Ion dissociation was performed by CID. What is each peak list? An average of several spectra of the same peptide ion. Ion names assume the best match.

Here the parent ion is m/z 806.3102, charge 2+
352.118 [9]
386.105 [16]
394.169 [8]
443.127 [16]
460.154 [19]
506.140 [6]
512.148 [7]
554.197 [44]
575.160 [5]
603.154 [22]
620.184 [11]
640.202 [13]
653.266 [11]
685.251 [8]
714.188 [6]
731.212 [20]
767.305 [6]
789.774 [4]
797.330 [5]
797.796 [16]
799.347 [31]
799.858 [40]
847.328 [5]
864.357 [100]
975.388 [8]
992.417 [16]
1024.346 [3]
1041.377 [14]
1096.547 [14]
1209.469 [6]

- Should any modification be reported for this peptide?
  Yes. Modification(s): carbamidomethylation on C3, carbamidomethylation on C5, carbamidomethylation on C10 and carbamidomethylation on C11.

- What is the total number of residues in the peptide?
  Length: 13 residues.

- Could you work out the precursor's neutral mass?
  1610.606 Da, where the mass equals 2 times (m/z − 1.00728).

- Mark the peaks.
  394.169 y3; 554.197 y4; 653.266 y5; 767.305 y6; 864.357 y7; 992.417 y8; 1209.469 y10; 685.251 y11²⁺; 460.154 b4; 620.184 b5; 847.328 y7-NH3; 975.388 y8-NH3; 386.105 b3-NH3; 443.127 b4-NH3; 603.154 b5-NH3; 731.212 b6-NH3; 1041.377 b9-NH3; 506.140 int. C(cam)GC(cam)Q

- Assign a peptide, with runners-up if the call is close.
  QNC(cam)GC(cam)QPNVC(cam)C(cam)SK
Confidence: firm

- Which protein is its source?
  Endochitinase B (CHIB, P29023), residues 34 to 46.

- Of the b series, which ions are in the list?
  b4 and b5.

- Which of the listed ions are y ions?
  y3, y4, y5, y6, y7, y8, y10 and y11.

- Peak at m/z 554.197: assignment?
  m/z 554.197 represents y4, namely the last 4 residues (CCSK), charge 1+.